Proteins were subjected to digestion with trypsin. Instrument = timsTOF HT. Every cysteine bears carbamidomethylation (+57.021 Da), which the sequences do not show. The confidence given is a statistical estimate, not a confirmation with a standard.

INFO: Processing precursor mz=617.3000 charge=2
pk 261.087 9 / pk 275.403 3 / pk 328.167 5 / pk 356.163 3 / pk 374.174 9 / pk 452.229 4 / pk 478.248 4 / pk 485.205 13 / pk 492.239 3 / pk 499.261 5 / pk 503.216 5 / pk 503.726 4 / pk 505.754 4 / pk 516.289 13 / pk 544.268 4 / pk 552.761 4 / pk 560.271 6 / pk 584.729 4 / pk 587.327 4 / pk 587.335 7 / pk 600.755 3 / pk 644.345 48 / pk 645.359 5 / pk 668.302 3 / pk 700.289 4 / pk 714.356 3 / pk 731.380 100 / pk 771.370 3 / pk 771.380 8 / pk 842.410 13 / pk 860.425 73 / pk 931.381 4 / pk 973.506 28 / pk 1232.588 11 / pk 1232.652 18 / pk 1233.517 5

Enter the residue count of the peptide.
It contains 11 residues.

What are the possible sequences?
EMLESGAQNVR
Reliability: 0.99

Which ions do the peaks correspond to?
516.289 = y4, 587.327 = y5, 644.345 = y6, 731.380 = y7, 860.425 = y8, 973.506 = y9, 261.087 = b2, 374.174 = b3, 503.216 = b4, 499.261 = y4-NH3, 714.356 = y7-NH3, 842.410 = y8-H2O, 478.248 = y9-H2O 2+, 544.268 = y10-NH3 2+, 356.163 = b3-H2O, 485.205 = b4-H2O, 700.289 = b7-H2O

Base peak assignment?
For m/z 731.380, the assignment is y7: the last 7 residues (SGAQNVR), charge 1+.